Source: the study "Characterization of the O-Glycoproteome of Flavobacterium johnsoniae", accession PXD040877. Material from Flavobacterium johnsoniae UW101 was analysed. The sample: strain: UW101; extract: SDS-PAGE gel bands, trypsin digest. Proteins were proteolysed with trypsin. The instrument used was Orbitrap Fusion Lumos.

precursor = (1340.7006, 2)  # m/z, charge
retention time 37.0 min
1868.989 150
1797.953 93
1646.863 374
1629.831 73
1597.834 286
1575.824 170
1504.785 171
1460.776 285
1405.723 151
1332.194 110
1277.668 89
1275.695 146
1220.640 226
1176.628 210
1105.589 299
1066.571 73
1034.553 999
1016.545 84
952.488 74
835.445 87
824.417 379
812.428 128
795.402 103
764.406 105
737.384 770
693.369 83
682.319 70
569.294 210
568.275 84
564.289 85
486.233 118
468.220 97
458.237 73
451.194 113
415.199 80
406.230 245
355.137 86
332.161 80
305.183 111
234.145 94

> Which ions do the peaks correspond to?
* 234.145 = y2
* 305.183 = y3
* 406.230 = y4
* 569.294 = y5
* 737.384 = y7
* 824.417 = y8
* 1034.553 = y10
* 1105.589 = y11
* 1176.628 = y12
* 1275.695 = y13
* 1460.776 = y15
* 1597.834 = y16
* 1797.953 = y18
* 1868.989 = y19
* 486.233 = b6
* 812.428 = b9
* 1220.640 = b13
* 1277.668 = b14
* 1405.723 = b15
* 1504.785 = b16
* 1575.824 = b17
* 1646.863 = b18
* 1016.545 = y10-H2O
* 693.369 = y14-H2O++
* 355.137 = b5-H2O
* 468.220 = b6-H2O
* 568.275 = b7-NH3
* 682.319 = b8-NH3
* 795.402 = b9-NH3
* 952.488 = b11-H2O
* 1629.831 = b18-NH3
* 458.237 = a6
* 1332.194 = parent-NH3++
* 332.161 = int PAY

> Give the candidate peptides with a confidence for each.
1. NGGGSIVNIASIHGQVAAPLSPAYTASK	0.99

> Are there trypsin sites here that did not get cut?
The peptide contains none.

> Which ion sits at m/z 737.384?
Assignment for m/z 737.384: y7, i.e. the last 7 residues (PAYTASK), charge 1+.

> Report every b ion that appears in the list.
b6, b9, b13, b14, b15, b16, b17 and b18.